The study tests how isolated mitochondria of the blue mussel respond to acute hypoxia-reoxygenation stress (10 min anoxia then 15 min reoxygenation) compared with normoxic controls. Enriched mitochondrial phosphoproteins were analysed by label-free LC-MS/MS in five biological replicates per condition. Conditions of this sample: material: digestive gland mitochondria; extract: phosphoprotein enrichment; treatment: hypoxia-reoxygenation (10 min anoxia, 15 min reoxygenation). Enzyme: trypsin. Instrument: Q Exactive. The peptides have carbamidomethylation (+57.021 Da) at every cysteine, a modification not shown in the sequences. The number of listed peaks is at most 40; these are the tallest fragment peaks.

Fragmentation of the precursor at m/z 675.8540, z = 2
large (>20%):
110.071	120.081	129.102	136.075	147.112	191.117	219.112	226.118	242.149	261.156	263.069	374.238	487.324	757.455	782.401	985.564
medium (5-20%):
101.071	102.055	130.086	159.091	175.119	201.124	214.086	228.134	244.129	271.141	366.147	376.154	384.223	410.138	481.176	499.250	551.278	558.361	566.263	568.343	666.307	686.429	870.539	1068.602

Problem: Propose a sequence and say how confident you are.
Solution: AFM[Oxidation]DLAQAILNK (very strong)

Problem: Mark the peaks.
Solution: 101.071: imm. Q | 120.081: imm. F | 129.102: y1-18 | 130.086: y1-17 | 147.112: y1 | 191.117: a2 | 219.112: b2 | 228.134: int(LN) | 244.129: y2-17 | 261.156: y2 | 263.069: int(M[Oxidation]D) | 271.141: int(AQA) | 366.147: b3 | 374.238: y3 | 376.154: int(M[Oxidation]DL) | 384.223: int(LAQA) | 410.138: int(FM[Oxidation]D) | 481.176: b4 | 487.324: y4 | 558.361: y5 | 757.455: y7 | 870.539: y8 | 985.564: y9 | 1068.602: y10-64

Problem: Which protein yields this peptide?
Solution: RAB10 (MEDL_33036, A0A8S3SSB2), residues 162 to 173.

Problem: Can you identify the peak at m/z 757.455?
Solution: For m/z 757.455, the assignment is y7: the last 7 residues (AQAILNK), charge 1+.

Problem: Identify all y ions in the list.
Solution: y1, y2, y3, y4, y5, y7, y8 and y9.

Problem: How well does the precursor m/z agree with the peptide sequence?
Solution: The theoretical value, m/z 675.8579, yields a relative error of -5.8 ppm.